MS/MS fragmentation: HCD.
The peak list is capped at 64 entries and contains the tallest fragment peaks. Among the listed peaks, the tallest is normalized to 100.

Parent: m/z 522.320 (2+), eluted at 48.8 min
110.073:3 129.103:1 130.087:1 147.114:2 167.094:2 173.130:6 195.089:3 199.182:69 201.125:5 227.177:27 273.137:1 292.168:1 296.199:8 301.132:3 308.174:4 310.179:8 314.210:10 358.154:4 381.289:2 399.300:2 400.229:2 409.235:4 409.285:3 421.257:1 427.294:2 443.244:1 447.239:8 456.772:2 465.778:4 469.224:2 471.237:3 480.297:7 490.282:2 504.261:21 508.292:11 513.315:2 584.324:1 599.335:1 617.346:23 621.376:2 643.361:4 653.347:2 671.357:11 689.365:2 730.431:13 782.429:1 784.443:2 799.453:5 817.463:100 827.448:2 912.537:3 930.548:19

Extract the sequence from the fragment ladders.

The precursor's neutral mass is 1042.625 Da, given m/z 522.320 and charge 2+.

The y ions, taken from the C-terminus, build up from water plus a proton (19.018):
y1 147.114: +128.096 = K
y2 310.179: +163.065 = Y
y3 447.239: +137.060 = H
y4 504.261: +57.022 = G
y5 617.346: +113.085 = L/I
y6 730.431: +113.085 = L/I
y7 817.463: +87.032 = S
y8 930.548: +113.085 = L/I
Between the last y ion and the whole peptide (MH+): 113.08 = L/I

b ladder (N-terminus first), start = proton (1.007):
b2 227.177: +226.170 = a mass that would fit L/I + L/I
b3 314.210: +87.033 = S
b4 427.294: +113.084 = L/I

The matching peptide is ILSLLGHYK; 1042.618 Da is its calculated mass. Note that the steps do not separate L from I.

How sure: 99%
Explained peaks:
immonium H	110.073
y1-H2O+	129.103
y1-NH3+	130.087
y1+	147.114
int. GH-CO	167.094
int. LS-CO	173.130
int. GH	195.089
a2+	199.182
int. LS	201.125
b2+	227.177
int. HY-CO	273.137
y2-H2O+	292.168
b3-H2O+	296.199
int. HY	301.132
int. LGH	308.174
y2+	310.179
b3+	314.210
int. GHY	358.154
a4+	399.300
y7-H2O++	400.229
y7++	409.235
b4-H2O+	409.285
int. LLGH	421.257
b4+	427.294
y3+	447.239
y8-H2O++	456.772
y8++	465.778
int. LGHY	471.237
y4+	504.261
precursor-H2O++	513.315
y5+	617.346
y6+	730.431
y7-H2O+	799.453
y7+	817.463
y8-H2O+	912.537
y8+	930.548